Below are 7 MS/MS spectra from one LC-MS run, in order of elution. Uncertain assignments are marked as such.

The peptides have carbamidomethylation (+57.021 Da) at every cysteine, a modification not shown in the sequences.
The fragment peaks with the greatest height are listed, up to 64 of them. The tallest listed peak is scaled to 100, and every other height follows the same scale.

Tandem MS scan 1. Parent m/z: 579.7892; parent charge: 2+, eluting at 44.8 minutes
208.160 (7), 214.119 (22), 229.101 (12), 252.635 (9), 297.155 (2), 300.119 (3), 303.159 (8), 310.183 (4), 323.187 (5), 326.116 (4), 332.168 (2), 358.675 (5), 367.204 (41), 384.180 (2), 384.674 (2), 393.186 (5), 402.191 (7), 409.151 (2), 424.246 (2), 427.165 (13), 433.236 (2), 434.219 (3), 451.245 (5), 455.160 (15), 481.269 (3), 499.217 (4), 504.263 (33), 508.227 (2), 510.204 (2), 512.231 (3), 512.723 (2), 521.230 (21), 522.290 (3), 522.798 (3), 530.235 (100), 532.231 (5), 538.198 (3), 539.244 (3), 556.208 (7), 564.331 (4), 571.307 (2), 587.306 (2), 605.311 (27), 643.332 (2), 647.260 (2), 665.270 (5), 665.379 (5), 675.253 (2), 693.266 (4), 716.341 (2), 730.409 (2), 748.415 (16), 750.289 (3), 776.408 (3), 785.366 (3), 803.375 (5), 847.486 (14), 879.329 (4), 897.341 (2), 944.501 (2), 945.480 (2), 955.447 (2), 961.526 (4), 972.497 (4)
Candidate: VNVT(ph)TLQDGK(+4), confident, 98%
Assigned peaks: y2+ 208.160, y3+ 323.187, y4+ 451.245, y5+ 564.331, y6+ 665.379, b2+ 214.119, y4-H2O+ 433.236, y4-NH3+ 434.219, y7-H3PO4+ 748.415, y8-H3PO4+ 847.486, y8-H3PO4++ 424.246, y9-H3PO4+ 961.526, y9-H3PO4++ 481.269

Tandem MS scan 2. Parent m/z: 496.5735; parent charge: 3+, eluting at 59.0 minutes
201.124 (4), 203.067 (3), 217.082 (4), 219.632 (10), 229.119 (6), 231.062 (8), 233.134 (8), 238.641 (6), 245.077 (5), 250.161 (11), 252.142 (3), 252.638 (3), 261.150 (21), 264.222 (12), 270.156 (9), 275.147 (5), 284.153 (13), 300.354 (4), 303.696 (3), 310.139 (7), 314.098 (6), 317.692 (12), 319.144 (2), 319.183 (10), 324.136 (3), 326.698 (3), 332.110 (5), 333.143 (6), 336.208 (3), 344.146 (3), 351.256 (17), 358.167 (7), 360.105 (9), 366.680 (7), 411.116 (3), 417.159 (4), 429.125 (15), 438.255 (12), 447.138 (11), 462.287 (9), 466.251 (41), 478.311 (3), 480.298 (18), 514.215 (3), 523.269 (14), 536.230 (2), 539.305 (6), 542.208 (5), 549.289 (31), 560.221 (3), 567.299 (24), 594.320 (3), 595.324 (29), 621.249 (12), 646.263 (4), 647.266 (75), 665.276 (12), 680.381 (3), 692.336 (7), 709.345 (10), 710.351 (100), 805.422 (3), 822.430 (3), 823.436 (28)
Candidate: SR(+6)S(ph)FTLDDESLK(+4), confident, 98%
Assigned peaks: y2+ 264.222, y3+ 351.256, y4+ 480.298, y5+ 595.324, y6+ 710.351, y7+ 823.436, b2+ 250.161, b3+ 417.159, b5+ 665.276, b5++ 333.143, y4-H2O+ 462.287, y6-H2O+ 692.336, y7-H2O+ 805.422, b2-NH3+ 233.134, b3-H3PO4+ 319.183, b4-H3PO4+ 466.251, b5-H3PO4+ 567.299, b5-H2O+ 647.266, b5-H3PO4++ 284.153, b5-H2O++ 324.136, b6-H3PO4+ 680.381, b9-H2O++ 560.221, internal-SL 201.124, internal-DD-CO 203.067, internal-ES 217.082, internal-LD 229.119, internal-DD 231.062, internal-DE 245.077, internal-DES-H2O 314.098, internal-DES 332.110, internal-LDD 344.146, internal-DDE 360.105, internal-DDES 447.138

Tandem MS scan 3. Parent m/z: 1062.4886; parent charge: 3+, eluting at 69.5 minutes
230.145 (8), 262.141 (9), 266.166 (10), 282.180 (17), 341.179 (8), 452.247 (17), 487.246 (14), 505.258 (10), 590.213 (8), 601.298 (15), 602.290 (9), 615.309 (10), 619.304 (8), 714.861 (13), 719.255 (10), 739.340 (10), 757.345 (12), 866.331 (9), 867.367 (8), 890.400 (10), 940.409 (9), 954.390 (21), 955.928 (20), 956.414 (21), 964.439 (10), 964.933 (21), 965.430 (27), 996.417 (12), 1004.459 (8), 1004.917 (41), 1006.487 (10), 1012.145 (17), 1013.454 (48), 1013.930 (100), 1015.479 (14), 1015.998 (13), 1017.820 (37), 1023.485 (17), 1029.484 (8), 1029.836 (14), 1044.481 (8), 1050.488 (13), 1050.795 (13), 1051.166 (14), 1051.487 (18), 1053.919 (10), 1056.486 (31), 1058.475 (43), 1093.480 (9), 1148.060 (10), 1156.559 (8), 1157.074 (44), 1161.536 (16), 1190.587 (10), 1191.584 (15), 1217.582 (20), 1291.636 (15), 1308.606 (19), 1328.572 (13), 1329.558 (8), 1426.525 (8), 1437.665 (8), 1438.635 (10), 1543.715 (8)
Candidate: ENK(+4)ENSS(ph)PSVTSANLDHTK(+4)PCWYWDK(+4), likely, 75%; ENK(+4)ENSSPSVTS(ph)ANLDHTK(+4)PCWYWDK(+4), unlikely, 10%; ENK(+4)ENSSPSVT(ph)SANLDHTK(+4)PCWYWDK(+4), unlikely, 5%
The doubt is over which residue is modified.
Assigned peaks, taking the likeliest candidate: y2+ 266.166, y3+ 452.247, y4+ 615.309, y7+ 1058.475, y8+ 1190.587, y9+ 1291.636, y10++ 714.861, y11+ 1543.715, y16++ 1015.479, y19++ 1157.074, b4+ 505.258, b5+ 619.304, y16-H2O++ 1006.487, y19-H2O++ 1148.060, y20-H3PO4++ 1191.584, b4-H2O+ 487.246, b5-H2O+ 601.298, parent-H3PO4+++ 1029.836, parent-H2O+++ 1056.486

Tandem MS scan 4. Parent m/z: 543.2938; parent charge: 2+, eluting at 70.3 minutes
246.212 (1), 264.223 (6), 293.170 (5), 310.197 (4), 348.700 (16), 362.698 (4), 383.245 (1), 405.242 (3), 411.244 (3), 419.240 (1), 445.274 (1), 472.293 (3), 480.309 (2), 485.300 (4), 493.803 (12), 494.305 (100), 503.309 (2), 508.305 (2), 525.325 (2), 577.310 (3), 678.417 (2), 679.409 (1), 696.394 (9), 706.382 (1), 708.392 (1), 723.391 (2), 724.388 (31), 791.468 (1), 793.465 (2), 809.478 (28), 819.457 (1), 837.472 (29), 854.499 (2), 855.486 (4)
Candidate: FR(+6)TPS(ph)FLK(+4), confident, 98%
Assigned peaks: y2+ 264.223, b2+ 310.197, b3+ 411.244, b4+ 508.305, y2-H2O+ 246.212, y4-H3PO4+ 480.309, y6-H3PO4+ 678.417, b2-NH3+ 293.170, b5-H3PO4+ 577.310, b6-H3PO4+ 724.388, b6-H3PO4++ 362.698, b7-H3PO4+ 837.472, b7-H3PO4++ 419.240, a3+ 383.245, parent-H3PO4++ 494.305

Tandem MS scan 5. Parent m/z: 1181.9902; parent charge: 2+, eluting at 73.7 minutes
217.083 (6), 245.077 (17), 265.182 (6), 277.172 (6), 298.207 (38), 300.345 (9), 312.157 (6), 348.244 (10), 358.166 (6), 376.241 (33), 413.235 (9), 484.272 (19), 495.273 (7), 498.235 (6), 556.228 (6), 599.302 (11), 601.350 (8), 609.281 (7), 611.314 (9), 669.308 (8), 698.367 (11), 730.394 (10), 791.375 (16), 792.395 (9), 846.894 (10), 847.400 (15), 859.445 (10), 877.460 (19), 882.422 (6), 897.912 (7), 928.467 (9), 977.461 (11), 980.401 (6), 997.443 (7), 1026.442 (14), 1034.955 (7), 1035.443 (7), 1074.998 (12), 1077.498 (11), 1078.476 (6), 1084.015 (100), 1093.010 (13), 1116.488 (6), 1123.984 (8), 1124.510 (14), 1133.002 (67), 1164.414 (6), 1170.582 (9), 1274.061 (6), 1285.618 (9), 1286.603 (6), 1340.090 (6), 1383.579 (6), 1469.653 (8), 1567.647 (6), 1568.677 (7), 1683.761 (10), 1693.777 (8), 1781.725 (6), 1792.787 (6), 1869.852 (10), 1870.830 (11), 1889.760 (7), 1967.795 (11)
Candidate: R(+6)NVPQEES(ph)LEDS(ph)DVDADFK(+4), confident, 99%
Assigned peaks: y2+ 298.207, y3+ 413.235, y4+ 484.272, y5+ 599.302, y6+ 698.367, y8+ 980.401, b2+ 277.172, b3+ 376.241, b5+ 601.350, b6+ 730.394, b7+ 859.445, b8+ 1026.442, b11+ 1383.579, y8-H3PO4+ 882.422, y9-H3PO4+ 997.443, y16-H3PO4+ 1889.760, b8-H3PO4+ 928.467, b10-H3PO4+ 1170.582, b11-H3PO4+ 1285.618, b13-H3PO4+ 1567.647, b15-H3PO4+ 1781.725, b17-H3PO4+ 1967.795, a3+ 348.244, parent-H3PO4++ 1133.002, internal-ED-CO 217.083, internal-ED 245.077

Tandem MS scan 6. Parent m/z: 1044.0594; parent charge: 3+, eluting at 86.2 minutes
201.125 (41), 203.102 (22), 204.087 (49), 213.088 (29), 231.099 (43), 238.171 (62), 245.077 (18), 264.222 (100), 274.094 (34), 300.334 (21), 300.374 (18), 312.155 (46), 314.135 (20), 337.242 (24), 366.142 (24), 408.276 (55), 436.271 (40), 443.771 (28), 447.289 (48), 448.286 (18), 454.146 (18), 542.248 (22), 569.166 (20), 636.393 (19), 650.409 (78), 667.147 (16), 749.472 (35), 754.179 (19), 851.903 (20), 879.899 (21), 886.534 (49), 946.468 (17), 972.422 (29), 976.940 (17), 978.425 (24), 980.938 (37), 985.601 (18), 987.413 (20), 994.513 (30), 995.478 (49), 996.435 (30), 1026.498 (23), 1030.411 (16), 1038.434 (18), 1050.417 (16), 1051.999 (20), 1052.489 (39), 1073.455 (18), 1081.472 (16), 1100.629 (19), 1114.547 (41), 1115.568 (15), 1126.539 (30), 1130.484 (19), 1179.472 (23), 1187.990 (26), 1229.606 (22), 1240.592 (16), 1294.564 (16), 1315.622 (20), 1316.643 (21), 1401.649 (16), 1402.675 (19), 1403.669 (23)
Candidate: VTETEDDS(ph)DSDS(ph)DDDEDDVHVTIGDIK(+4), possible, 60%; VTETEDDS(ph)DS(ph)DSDDDEDDVHVTIGDIK(+4), unlikely, 10%; VTET(ph)EDDSDSDS(ph)DDDEDDVHVTIGDIK(+4), unlikely, 10%
The doubt is over which residue is modified.
Assigned peaks, taking the likeliest candidate: y2+ 264.222, y4+ 436.271, y6+ 650.409, y7+ 749.472, y8+ 886.534, y8++ 443.771, y9+ 985.601, y10+ 1100.629, b2+ 201.125, y16-H3PO4++ 879.899, y18-H3PO4++ 980.938, y21-H3PO4++ 1179.472, b3-H2O+ 312.155, b5-H2O+ 542.248

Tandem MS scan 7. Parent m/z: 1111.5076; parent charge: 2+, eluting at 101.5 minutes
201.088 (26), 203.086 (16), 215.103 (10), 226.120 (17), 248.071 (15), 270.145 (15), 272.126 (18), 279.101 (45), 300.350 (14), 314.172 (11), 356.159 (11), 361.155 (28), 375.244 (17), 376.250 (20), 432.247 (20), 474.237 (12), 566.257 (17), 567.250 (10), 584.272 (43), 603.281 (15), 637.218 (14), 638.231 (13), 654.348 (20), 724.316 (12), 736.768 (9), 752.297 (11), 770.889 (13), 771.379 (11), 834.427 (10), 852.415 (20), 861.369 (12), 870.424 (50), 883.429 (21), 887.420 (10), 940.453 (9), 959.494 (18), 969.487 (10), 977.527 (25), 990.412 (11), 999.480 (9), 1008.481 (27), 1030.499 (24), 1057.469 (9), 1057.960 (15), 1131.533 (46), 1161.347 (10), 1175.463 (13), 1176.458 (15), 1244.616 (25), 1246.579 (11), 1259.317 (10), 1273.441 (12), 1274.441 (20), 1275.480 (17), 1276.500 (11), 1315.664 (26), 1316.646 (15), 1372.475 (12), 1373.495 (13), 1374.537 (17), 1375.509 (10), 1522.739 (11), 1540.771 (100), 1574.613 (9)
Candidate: DLGSQT(ph)PQALTFNDGMSEVK(+4), possible, 50%; DLGS(ph)QTPQALTFNDGMSEVK(+4), possible, 40%
The doubt is over which residue is modified.
Assigned peaks, taking the likeliest candidate: y6+ 654.348, y8+ 883.429, y9+ 1030.499, y10+ 1131.533, y10++ 566.257, y11+ 1244.616, y12+ 1315.664, y14+ 1540.771, y14++ 770.889, y14-H2O+ 1522.739, b6-H3PO4+ 584.272

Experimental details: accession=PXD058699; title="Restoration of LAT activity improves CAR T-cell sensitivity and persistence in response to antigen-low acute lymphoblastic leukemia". The sample was sourced from Homo sapiens. Experimental condition: strain: Jurkat (CD22BBz CAR clone) co-incubated with NALM6; material: cells; time: 15 min co-incubation; extract: phosphopeptides (TiO2 and Fe-NTA enrichment); fraction: high pH fraction 6. Protease for the digest: trypsin. Instrument used: Q Exactive HF-X. Fragmentation used: HCD.